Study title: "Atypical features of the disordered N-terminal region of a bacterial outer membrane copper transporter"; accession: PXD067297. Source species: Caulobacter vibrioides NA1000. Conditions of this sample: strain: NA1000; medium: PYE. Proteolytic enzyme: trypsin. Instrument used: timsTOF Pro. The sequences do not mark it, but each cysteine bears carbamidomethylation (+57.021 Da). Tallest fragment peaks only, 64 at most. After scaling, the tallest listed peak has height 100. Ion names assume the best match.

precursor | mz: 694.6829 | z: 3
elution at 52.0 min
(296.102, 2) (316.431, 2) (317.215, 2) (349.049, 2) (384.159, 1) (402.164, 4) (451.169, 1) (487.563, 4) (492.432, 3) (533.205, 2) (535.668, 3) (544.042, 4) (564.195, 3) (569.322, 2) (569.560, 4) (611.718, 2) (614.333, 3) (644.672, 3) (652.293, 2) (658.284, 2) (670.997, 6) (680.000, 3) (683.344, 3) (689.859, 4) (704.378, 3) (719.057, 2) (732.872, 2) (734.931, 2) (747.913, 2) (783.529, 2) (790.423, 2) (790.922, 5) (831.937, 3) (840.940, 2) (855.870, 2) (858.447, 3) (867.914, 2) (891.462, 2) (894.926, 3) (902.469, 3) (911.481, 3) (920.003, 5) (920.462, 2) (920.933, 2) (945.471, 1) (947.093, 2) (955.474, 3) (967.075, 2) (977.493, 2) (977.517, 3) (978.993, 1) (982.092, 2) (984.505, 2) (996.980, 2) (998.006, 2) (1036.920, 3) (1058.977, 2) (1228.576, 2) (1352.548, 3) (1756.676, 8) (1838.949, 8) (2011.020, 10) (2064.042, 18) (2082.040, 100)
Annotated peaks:
- 317.215: y(3)
- 704.378: y(13)^2
- 790.423: y(15)^2
- 840.940: y(16)^2
- 891.462: y(17)^2
- 1838.949: y(18)
- 977.493: y(19)^2
- 2011.020: y(20)
- 402.164: b(5)
- 831.937: y(16)-H2O^2
- 911.481: y(18)-NH3^2
- 996.980: y(20)-H2O^2
- 384.159: b(5)-H2O
- 2082.040: prec
Interpretation: AGDGTTTATVLAQAIVQEGLK with a calcium ion in place of two protons (+37.947 Da); the site is not settled
Confidence: 40%
Close rivals: other (confidence 60%)